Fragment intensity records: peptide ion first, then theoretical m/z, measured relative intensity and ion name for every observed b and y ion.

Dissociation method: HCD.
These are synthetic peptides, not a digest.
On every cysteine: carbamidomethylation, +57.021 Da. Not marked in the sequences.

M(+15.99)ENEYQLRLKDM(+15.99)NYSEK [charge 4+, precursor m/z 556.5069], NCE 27
  (147.113,18%) <y1>
  (277.085,14%) <b2>
  (363.187,9%) <y3>
  (471.578,14%) <y11+++>
  (514.264,36%) <y12+++>
  (526.251,9%) <y4>
  (568.619,50%) <y13+++>
  (611.633,23%) <y14+++>
  (649.647,100%) <y15+++>
  (650.322,68%) <y10++>
  (692.662,27%) <y16+++>
  (706.864,5%) <y11++>
  (770.893,9%) <y12++>
  (852.425,14%) <y13++>
  (916.946,5%) <y14++>

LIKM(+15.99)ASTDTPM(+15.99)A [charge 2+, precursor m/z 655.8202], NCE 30
  (227.175,5%) <b2>
  (237.090,12%) <y2>
  (334.143,100%) <y3>
  (355.270,2%) <b3>
  (435.191,6%) <y4>
  (438.728,2%) <b8++>
  (489.252,2%) <b9++>
  (502.306,2%) <b4>
  (537.779,2%) <b10++>
  (573.343,5%) <b5>
  (611.296,2%) <b11++>
  (651.265,2%) <y6>
  (660.375,4%) <b6>
  (761.423,2%) <b7>
  (876.450,5%) <b8>
  (977.497,14%) <b9>
  (1084.465,5%) <y10>

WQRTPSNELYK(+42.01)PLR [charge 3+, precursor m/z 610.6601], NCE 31
  (175.119,7%) <y1>
  (193.132,2%) <y3++>
  (278.184,3%) <y4++>
  (288.203,2%) <y2>
  (315.145,2%) <b2>
  (359.716,9%) <y5++>
  (378.693,2%) <b6++>
  (385.256,43%) <y3>
  (416.258,3%) <y6++>
  (435.714,3%) <b7++>
  (471.246,2%) <b3>
  (500.236,20%) <b8++>
  (555.361,39%) <y4>
  (556.778,4%) <b9++>
  (572.294,4%) <b4>
  (718.425,100%) <y5>
  (756.379,7%) <b6>
  (758.418,17%) <y12++>
  (822.447,19%) <y13++>
  (831.509,31%) <y6>
  (870.422,11%) <b7>
  (960.551,8%) <y7>
  (999.464,29%) <b8>
  (1074.594,4%) <y8>
  (1112.548,8%) <b9>
  (1161.626,2%) <y9>
  (1275.612,6%) <b10>

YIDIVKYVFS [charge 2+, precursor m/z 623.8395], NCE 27
  (106.050,14%) <y1>
  (253.118,46%) <y2>
  (277.155,50%) <b2>
  (392.182,50%) <b3>
  (505.266,12%) <b4>
  (604.334,9%) <b5>
  (643.345,21%) <y5>
  (742.413,38%) <y6>
  (855.497,13%) <y7>
  (895.492,22%) <b7>
  (970.524,100%) <y8>
  (994.561,51%) <b8>
  (1083.609,10%) <y9>
  (1141.629,8%) <b9>

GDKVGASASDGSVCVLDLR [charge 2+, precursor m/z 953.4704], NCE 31
  (175.119,14%) <y1>
  (288.203,100%) <y2>
  (301.151,16%) <b3>
  (400.219,58%) <b4>
  (403.230,9%) <y3>
  (457.241,11%) <b5>
  (516.314,8%) <y4>
  (528.278,20%) <b6>
  (615.310,9%) <b7>
  (686.347,15%) <b8>
  (773.379,8%) <b9>
  (775.413,12%) <y6>
  (803.399,3%) <y16++>
  (867.446,27%) <y17++>
  (874.482,4%) <y7>
  (888.406,15%) <b10>
  (961.514,9%) <y8>
  (1018.535,65%) <y9>
  (1131.528,2%) <b13>
  (1133.562,26%) <y10>
  (1220.594,54%) <y11>
  (1291.631,38%) <y12>
  (1378.663,58%) <y13>
  (1390.627,3%) <b15>
  (1449.700,19%) <y14>
  (1503.711,3%) <b16>
  (1506.722,95%) <y15>
  (1605.790,17%) <y16>
  (1618.738,11%) <b17>

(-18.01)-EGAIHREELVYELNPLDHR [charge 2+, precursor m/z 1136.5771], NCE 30
  (175.119,13%) <y1>
  (312.178,100%) <y2>
  (490.241,1%) <b5>
  (637.342,3%) <y5>
  (646.342,1%) <b6>
  (775.385,1%) <b7>
  (864.469,3%) <y7>
  (904.427,3%) <b8>
  (1116.580,2%) <b10>
  (1156.575,1%) <y9>
  (1368.727,2%) <y11>
  (1408.686,2%) <b12>
  (1497.770,1%) <y12>
  (1635.812,2%) <b14>
  (1960.976,13%) <b17>

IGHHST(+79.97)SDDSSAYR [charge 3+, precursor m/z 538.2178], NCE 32
  (171.113,8%) <b2>
  (175.119,23%) <y1>
  (292.145,5%) <y5++>
  (308.172,10%) <b3>
  (338.182,27%) <y2>
  (357.142,4%) <b6++>
  (409.219,54%) <y3>
  (445.231,25%) <b4>
  (496.251,100%) <y4>
  (515.685,10%) <b9++>
  (583.283,88%) <y5>
  (584.711,4%) <y10++>
  (653.241,13%) <y11++>
  (698.310,61%) <y6>
  (721.770,5%) <y12++>
  (750.281,20%) <y13++>
  (813.337,22%) <y7>
  (900.369,19%) <y8>